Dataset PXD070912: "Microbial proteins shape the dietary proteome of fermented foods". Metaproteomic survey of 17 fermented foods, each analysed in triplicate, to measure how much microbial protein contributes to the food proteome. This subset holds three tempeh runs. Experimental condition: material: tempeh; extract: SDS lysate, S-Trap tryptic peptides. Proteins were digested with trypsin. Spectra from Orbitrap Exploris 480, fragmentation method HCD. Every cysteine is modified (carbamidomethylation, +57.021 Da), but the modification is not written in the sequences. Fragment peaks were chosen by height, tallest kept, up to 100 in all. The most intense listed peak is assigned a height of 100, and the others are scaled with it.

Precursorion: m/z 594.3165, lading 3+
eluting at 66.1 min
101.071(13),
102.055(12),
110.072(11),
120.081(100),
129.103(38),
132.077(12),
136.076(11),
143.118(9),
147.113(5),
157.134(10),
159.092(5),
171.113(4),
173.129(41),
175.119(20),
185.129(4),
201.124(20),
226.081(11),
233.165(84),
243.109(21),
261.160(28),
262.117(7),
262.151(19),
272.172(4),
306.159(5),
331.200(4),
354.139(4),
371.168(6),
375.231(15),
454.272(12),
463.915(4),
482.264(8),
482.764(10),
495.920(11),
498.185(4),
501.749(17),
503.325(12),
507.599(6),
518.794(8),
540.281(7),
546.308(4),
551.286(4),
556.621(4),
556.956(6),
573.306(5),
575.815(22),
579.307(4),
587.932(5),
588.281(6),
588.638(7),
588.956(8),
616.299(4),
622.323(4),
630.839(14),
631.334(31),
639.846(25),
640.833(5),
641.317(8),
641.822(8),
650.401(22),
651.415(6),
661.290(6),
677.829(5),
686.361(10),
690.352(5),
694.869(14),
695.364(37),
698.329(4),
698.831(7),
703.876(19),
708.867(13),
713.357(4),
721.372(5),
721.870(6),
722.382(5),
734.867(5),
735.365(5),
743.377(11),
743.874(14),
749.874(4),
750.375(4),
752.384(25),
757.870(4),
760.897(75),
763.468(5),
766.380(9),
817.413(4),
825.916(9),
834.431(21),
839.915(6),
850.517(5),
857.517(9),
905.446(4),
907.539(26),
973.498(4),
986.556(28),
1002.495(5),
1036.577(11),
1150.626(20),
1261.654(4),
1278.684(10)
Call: LFNQQNEGSIFKISR
Est. probability: 99%
PTMs: none
Molecular formula: C79H125N23O24
Theoretical neutral mass: 1779.9268 Da
Mass error: +0.5 ppm
Explained intensity: 64%
Bonds covered: 13 of 14
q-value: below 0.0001
Neutral mass: 1779.928 Da
Order not shown by the fragments: S9-I10
Ions assigned: 101.071 [Imm-Q] | 102.055 [Imm-E] | 120.081 [Imm-F] | 173.129 [internal SI-CO] | 175.119 [y_1] | 201.124 [internal SI] | 233.165 [a_2] | 243.109 [internal NQ] | 261.160 [b_2] | 262.117 [internal FN] | 262.151 [y_2] | 371.168 [internal NQQ] | 375.231 [y_3] | 454.272 [y_8++] | 503.325 [y_4] | 507.599 [y_13+++] | 518.794 [y_9++] | 556.621 [y_14+++] | 556.956 [y_14+++ iso1] | 575.815 [y_10++] | 588.638 [p-NH3+++] | 630.839 [y_11-H2O++] | 631.334 [y_11-NH3++] | 639.846 [y_11++] | 650.401 [y_5] | 694.869 [y_12-H2O++] | 695.364 [y_12-NH3++] | 703.876 [y_12++] | 752.384 [y_13-NH3++] | 760.897 [y_13++] | 825.916 [y_14-NH3++] | 834.431 [y_14++] | 850.517 [y_7] | 907.539 [y_8] | 1036.577 [y_9] | 1150.626 [y_10] | 1261.654 [y_11-NH3] | 1278.684 [y_11]